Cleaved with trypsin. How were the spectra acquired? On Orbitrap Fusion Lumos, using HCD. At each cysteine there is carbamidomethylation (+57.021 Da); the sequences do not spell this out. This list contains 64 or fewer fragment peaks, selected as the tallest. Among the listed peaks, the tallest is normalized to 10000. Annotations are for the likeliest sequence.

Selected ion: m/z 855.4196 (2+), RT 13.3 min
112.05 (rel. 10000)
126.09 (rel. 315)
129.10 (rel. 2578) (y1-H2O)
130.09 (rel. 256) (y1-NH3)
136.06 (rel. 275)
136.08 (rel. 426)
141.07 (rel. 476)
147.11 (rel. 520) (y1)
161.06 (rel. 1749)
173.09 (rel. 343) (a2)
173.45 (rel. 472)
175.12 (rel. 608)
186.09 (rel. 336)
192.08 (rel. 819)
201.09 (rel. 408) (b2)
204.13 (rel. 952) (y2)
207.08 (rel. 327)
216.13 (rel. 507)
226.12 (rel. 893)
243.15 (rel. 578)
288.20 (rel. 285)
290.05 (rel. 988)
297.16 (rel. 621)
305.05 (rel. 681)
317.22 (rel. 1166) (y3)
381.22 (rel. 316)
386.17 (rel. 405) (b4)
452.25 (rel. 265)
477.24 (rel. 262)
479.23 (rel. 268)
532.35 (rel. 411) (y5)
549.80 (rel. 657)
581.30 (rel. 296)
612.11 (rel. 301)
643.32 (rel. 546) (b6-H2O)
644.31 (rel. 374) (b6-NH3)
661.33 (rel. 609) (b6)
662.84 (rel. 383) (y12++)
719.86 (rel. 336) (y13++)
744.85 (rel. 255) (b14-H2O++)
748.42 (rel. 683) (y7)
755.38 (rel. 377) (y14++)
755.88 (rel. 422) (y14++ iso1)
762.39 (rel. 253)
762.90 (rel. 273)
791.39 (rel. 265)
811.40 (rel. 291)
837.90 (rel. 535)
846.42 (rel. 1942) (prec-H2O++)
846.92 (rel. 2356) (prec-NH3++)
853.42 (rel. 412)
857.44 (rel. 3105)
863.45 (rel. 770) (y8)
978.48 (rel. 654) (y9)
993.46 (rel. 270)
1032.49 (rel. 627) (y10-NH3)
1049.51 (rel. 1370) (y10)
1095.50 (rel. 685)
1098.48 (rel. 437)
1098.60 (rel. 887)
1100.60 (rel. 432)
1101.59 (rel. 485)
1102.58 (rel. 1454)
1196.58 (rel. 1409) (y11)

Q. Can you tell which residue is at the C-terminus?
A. K, lysine.

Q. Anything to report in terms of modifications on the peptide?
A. Nope.

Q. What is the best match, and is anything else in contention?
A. EAANKFADDSESKLGK
Confidence: 99%
Runners-up: none in contention

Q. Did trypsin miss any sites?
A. Missed after K5 and K13; count 2.

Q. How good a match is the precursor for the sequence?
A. By calculation the m/z is 855.4207, which means an error of -1.3 ppm.

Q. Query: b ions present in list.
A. b2, b4 and b6.

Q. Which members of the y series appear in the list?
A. y1, y2, y3, y5, y7, y8, y9, y10, y11, y12, y13 and y14.